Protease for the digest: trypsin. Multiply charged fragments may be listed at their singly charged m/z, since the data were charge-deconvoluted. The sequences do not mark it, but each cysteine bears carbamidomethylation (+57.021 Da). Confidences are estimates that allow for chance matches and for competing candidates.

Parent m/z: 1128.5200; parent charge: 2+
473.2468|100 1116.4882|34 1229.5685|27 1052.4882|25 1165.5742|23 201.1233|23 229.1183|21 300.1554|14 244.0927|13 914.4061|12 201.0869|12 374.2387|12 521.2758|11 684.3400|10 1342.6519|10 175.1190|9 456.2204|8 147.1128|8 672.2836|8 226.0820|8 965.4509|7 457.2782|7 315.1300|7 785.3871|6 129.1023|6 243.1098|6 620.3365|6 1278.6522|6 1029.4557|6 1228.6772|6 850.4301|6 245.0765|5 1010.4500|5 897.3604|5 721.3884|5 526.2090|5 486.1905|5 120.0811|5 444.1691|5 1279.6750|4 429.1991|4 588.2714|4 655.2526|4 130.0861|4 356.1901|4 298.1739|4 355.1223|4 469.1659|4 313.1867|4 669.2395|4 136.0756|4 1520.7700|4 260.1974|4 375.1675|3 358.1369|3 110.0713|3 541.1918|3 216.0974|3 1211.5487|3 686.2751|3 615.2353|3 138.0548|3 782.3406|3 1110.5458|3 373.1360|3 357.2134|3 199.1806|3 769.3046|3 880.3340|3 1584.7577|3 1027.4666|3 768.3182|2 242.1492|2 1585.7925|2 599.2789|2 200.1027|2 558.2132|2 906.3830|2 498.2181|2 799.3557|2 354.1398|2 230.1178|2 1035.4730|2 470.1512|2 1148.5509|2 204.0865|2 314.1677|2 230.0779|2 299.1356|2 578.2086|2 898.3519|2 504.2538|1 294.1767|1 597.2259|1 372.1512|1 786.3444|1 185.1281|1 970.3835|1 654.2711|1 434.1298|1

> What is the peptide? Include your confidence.
1) DIAENENQIISDETYM(+15.99)NLK - 0.99

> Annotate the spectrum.
y1 147.1128, y2 260.1974, y3 374.2387, y4 521.2758, y5 684.3400, y6 785.3871, y8 1029.4557, y9 1116.4882, y10 1229.5685, y11 1342.6519, y13 1584.7577, b2 229.1183, b3 300.1554, b4 429.1991, b6 672.2836, b9 1027.4666, y1-H2O 129.1023, y1-NH3 130.0861, y3-NH3 357.2134, y4-CH4SO 457.2782, y4-NH3 504.2538, y5-CH4SO 620.3365, y6-CH4SO 721.3884, y7-CH4SO 850.4301, y8-CH4SO 965.4509, y9-CH4SO 1052.4882, y10-CH4SO 1165.5742, y11-CH4SO 1278.6522, b5-NH3 526.2090, b6-H2O 654.2711, b6-NH3 655.2526, b7-H2O 768.3182, b7-NH3 769.3046, b8-NH3 897.3604, b9-NH3 1010.4500, a2 201.1233, AEN internal 315.1300, ENQ-H2O internal 354.1398, ENE-H2O internal 355.1223, NQI internal 356.1901, NEN internal 358.1369, ENQ internal 372.1512, ENE internal 373.1360, M(+15.99)NL internal 375.1675, AENE internal 444.1691, NENQ internal 486.1905, Imm-Y 136.0756